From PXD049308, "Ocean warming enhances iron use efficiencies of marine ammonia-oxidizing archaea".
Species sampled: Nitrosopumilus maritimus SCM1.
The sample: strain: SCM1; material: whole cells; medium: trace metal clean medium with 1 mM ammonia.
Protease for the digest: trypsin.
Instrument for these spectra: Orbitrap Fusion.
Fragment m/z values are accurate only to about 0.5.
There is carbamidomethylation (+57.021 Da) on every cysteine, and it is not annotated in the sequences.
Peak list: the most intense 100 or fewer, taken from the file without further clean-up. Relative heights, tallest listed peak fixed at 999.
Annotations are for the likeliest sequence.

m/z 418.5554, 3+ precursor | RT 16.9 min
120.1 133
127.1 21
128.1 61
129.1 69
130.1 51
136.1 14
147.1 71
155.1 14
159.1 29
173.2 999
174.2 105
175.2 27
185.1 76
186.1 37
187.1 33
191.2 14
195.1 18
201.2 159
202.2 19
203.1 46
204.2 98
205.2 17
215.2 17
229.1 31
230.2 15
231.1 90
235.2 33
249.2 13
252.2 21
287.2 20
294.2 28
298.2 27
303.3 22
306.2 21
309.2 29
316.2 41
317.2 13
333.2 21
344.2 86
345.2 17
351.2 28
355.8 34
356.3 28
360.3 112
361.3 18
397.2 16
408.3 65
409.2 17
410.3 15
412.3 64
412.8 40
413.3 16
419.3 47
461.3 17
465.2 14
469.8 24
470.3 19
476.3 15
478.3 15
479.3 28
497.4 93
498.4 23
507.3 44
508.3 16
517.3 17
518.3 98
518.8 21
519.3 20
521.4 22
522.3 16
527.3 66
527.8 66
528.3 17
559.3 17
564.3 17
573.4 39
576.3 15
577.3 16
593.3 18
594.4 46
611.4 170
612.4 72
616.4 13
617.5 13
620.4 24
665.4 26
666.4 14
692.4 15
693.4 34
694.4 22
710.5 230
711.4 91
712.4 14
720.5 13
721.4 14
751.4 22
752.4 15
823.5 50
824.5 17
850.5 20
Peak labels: 147.1: y1 +K; 204.2: y2 +G; 303.3: y3 +V; 360.3: y4 +G; 497.4: y5 +H; 611.4: y6 +N; 710.5: y7 +V; 355.8: y7++; 823.5: y8 +I; 412.3: y8++; 469.8: y9++ +D; 201.2: b2 +SI; 316.2: b3 +D; 129.1: y1-H2O; 479.3: y5-H2O; 518.3: y10-H2O++; 298.2: b3-H2O; 173.2: a2; 361.3: y4 isotope; 498.4: y5 isotope; 612.4: y6 isotope; 711.4: y7 isotope; 824.5: y8 isotope
Best candidate: SIDDIVNHGVGK (high, 99%)
Modified residues: none
Calculated mass: 1252.6412 Da
Cleavages seen: 10 of 11
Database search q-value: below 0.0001
Observed mass: 1252.644 Da